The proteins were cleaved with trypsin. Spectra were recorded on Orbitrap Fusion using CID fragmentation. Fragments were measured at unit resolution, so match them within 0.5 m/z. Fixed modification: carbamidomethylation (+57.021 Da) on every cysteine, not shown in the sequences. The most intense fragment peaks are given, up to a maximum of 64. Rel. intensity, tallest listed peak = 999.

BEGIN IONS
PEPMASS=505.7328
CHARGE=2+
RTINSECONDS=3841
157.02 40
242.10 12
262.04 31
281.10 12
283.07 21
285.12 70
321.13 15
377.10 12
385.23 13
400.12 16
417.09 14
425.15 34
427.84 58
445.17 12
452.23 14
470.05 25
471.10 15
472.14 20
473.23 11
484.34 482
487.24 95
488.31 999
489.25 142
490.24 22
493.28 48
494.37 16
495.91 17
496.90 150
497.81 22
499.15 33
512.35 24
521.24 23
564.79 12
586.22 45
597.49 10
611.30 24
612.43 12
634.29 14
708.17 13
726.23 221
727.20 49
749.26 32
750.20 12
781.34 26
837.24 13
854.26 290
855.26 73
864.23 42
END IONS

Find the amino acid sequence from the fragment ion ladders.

Precursor at m/z 505.7328 and 2+, hence neutral mass 1009.451 Da.

Start at 19.018 (water plus a proton) and follow the y series from the C-terminus:
y2 262.04: +243.02 = perhaps D + K/Q, or E + N, or G + W, or R + S (order unknown)
y3 425.15: +163.11 = Y
y4 611.30: +186.15 = W
y5 726.23: +114.93 = D
y6 854.26: +128.03 = K/Q
What remains between the final y ion and the whole peptide (MH+)? 156.20 = perhaps R, or G + V (order unknown)

The b ladder begins at 1.007 (a proton) and is read from the N-terminus:
b? 157.02: +156.01 = perhaps R, or G + V (order unknown)
b? 285.12: +128.10 = K/Q
b? 586.22: +301.10 = perhaps D + W (order unknown)
b? 749.26: +163.04 = Y
b? 864.23: +114.97 = D
How far from the last b ion to MH+ minus water? 128.22 = K/Q

These singly charged ions give only part of the sequence: <gap 156.01>(K/Q)DWYD(K/Q).

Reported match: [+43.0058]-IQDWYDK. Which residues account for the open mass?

- [+43.0058]-I: calculated 156.090, observed 156.01
Its calculated mass is 1009.451 Da, and the precursor gives 1009.451.

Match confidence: 0.90
Peaks accounted for: b1 (157.02), y2 (262.04), b2 (285.12), y3 (425.15), y6++ (427.84), parent-H2O++ (496.90), b4 (586.22), y4 (611.30), y4 M+1 (612.43), y5 (726.23), y5 M+1 (727.20), b5 (749.26), b5 M+1 (750.20), y6 (854.26), y6 M+1 (855.26), b6 (864.23)